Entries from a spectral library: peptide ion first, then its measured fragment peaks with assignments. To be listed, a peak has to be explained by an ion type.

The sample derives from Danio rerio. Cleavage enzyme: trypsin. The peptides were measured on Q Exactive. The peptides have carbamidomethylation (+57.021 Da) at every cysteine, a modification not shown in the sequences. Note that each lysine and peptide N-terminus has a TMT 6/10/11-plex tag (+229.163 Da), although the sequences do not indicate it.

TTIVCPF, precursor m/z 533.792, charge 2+
133.043,0.29 = imm C(cam)
230.171,0.44 = tag ion
263.139,0.74 = y2
303.224,0.07 = a1
331.218,0.25 = b1
404.271,0.17 = a2
414.256,0.15 = b2-H2O
432.266,0.82 = b2
517.356,0.39 = a3
527.340,0.15 = b3-H2O
545.350,1.00 = b3
616.424,0.15 = a4
644.418,0.27 = b4
Chance of being right: 0.95